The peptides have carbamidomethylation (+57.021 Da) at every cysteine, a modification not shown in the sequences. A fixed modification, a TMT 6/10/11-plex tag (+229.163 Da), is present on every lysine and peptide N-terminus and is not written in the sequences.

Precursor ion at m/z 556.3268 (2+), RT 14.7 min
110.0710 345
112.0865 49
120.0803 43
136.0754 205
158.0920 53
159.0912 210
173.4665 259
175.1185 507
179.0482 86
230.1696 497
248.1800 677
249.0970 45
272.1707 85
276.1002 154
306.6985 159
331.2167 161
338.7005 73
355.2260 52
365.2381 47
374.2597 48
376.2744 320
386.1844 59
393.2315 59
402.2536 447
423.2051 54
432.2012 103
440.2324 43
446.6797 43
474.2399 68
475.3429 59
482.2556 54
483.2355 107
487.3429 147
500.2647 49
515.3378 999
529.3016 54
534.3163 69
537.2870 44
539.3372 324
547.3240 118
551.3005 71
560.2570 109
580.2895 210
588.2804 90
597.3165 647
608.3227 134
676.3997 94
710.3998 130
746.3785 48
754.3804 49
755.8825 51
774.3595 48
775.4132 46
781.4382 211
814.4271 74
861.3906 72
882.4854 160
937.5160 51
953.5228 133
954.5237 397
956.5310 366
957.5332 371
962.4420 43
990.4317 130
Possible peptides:
  TAIPPPMR: 99%
Bonds covered: 5 of 7
From protein: aldehyde dehydrogenase (NAD(+)) (CTHT_0012800, G0S195)
Taxon: Chaetomium thermophilum
Order not fixed by the main ion series: P5-M7
Peaks accounted for:
110.0710 345 none
112.0865 49 immonium R-NH3
120.0803 43 none
136.0754 205 none
158.0920 53 y(1)-NH3
159.0912 210 none
173.4665 259 none
175.1185 507 y(1)
179.0482 86 none
230.1696 497 whole tag
248.1800 677 none
249.0970 45 none
272.1707 85 none
276.1002 154 none
306.6985 159 none
331.2167 161 b(1)
338.7005 73 none
355.2260 52 none
365.2381 47 none
374.2597 48 a(2)
376.2744 320 none
386.1844 59 y(3)-NH3
393.2315 59 none
402.2536 447 b(2)
423.2051 54 int. PPPM
432.2012 103 none
440.2324 43 none
446.6797 43 none
474.2399 68 none
475.3429 59 none
482.2556 54 y(4)-H2O
483.2355 107 y(4)-NH3
487.3429 147 a(3)
500.2647 49 y(4)
515.3378 999 b(3)
529.3016 54 none
534.3163 69 none
537.2870 44 none
539.3372 324 none
547.3240 118 precursor-H2O(2+)
551.3005 71 none
560.2570 109 none
580.2895 210 y(5)-NH3
588.2804 90 none
597.3165 647 y(5)
608.3227 134 none
676.3997 94 none
710.3998 130 y(6)
746.3785 48 none
754.3804 49 none
755.8825 51 none
774.3595 48 none
775.4132 46 none
781.4382 211 y(7)
814.4271 74 none
861.3906 72 none
882.4854 160 none
937.5160 51 none
953.5228 133 none
954.5237 397 none
956.5310 366 none
957.5332 371 none
962.4420 43 none
990.4317 130 none

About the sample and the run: Source species: Thermochaetoides thermophila. Protease for the digest: trypsin. MS/MS on Q Exactive Plus, fragmentation by HCD.